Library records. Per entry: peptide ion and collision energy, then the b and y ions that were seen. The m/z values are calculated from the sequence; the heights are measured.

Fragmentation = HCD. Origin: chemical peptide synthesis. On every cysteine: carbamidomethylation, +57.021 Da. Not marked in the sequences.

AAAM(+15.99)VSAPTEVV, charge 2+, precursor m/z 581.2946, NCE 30
118.086 314 y1
143.081 69 b2
214.119 75 b3
217.155 752 y2
346.197 80 y3
361.154 335 b4
460.222 388 b5
544.298 329 y5
547.254 300 b6
618.292 999 b7
816.392 186 b9
945.435 856 b10

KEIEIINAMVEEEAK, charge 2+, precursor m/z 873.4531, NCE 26
147.113 180 y1
218.150 311 y2
258.145 83 b2
347.193 79 y3
371.229 282 b3
476.235 160 y4
500.271 322 b4
605.278 212 y5
613.356 633 b5
700.361 63 b12 2+
704.346 184 y6
726.440 452 b6
835.387 347 y7
840.483 79 b7
906.424 323 y8
911.520 150 b8
1020.467 999 y9
1042.560 136 b9
1133.551 911 y10
1141.629 148 b10
1246.635 453 y11
1270.671 155 b11
1375.677 411 y12
1399.714 52 b12
1488.761 346 y13
1528.756 82 b13
1617.804 77 y14

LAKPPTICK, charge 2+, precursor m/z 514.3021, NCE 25
147.113 151 y1
185.128 55 b2
307.143 48 y2
313.223 52 b3
358.194 86 y6 2+
410.276 24 b4
422.241 344 y7 2+
457.760 64 y8 2+
608.377 7 b6
618.328 80 y5
715.381 999 y6
721.461 23 b7
843.476 74 y7
914.513 21 y8